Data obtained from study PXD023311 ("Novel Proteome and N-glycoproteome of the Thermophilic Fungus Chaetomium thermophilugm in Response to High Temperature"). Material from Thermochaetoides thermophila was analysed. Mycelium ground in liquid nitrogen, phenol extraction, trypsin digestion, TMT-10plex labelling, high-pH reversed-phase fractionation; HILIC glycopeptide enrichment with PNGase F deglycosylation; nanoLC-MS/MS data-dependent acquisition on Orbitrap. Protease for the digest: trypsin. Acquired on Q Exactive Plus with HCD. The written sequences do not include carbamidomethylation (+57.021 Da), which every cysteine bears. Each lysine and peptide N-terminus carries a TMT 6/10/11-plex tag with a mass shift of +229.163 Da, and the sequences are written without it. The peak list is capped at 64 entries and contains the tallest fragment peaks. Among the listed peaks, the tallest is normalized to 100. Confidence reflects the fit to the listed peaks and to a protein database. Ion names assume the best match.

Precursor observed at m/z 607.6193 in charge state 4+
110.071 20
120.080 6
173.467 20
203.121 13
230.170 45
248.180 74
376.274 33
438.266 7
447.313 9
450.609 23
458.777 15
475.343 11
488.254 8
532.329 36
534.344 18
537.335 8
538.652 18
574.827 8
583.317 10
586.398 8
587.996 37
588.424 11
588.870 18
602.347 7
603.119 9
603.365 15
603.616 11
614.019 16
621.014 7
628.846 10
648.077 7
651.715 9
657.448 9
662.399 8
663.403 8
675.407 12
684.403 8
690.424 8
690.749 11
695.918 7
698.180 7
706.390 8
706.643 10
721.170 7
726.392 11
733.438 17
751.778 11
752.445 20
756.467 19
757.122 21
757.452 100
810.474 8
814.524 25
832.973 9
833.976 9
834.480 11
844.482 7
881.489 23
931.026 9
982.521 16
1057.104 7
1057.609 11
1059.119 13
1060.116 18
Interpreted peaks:
mz,ion
230.170,whole tag
376.274,y1
458.777,b4(2+)
475.343,y2
488.254,b2
538.652,b8(3+)
586.398,y6(2+)
588.424,y3
603.119,prec-H2O(4+)
603.365,prec-NH3(4+)
603.616,prec-NH3(4+)+i
614.019,b10(3+)
628.846,b7(2+)
651.715,b11(3+)
690.424,y12(3+)
756.467,y9(2+)
814.524,y5
Proposed peptide: Q(+0.98)EAKPNEKPELVK
Estimated probability: 98%
Modifications: deamidation on Q1; Chemical formula: C98[13C]16H191N21[15N]4O31; Theoretical neutral mass: 2426.4556 Da; Intensity explained: 27%; Bonds covered: 8 of 12; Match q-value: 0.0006; Precursor neutral mass: 2426.448 Da